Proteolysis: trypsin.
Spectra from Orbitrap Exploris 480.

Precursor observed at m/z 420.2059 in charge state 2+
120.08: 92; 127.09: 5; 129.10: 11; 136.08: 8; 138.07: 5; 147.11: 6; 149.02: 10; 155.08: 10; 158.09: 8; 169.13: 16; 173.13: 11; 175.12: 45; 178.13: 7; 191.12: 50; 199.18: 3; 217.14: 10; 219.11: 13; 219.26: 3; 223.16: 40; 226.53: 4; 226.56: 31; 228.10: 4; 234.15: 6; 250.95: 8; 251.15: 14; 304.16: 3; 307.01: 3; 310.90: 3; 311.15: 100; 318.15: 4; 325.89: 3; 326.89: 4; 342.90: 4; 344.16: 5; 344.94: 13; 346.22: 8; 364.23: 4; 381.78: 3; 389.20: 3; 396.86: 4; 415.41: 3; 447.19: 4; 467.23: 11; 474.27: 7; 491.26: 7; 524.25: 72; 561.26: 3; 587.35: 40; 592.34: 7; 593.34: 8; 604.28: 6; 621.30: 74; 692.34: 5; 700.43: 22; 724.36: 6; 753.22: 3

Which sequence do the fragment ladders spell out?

For the precursor at m/z 420.2059 in charge state 2+, the neutral mass is 838.397 Da.

y series read C-terminus first; origin at water plus a proton (19.018):
y1 175.12: +156.10 = R
y2 304.16: +129.04 = E
y3 467.23: +163.07 = Y
y4 524.25: +57.02 = G
y5 621.30: +97.05 = P
From the last y ion to the whole peptide (MH+): 218.10 = maybe A + F; order not shown

The steps fix [218.10]PGYER, where a mass stands for residues that they leave open.

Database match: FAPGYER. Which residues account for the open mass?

218.10 Da is FA, whose residues add up to 218.106.
Whole peptide: calculated 838.397 Da, measured 838.397.

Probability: 0.99
Fragment matches:
175.12 y1
304.16 y2
467.23 y3
524.25 y4
621.30 y5
311.15 y5^2+
219.11 b2
158.09 y1-NH3
604.28 y5-NH3
191.12 a2
127.09 internal PG-CO
155.08 internal PG
318.15 internal PGY
447.19 internal PGYE
120.08 imm. F
136.08 imm. Y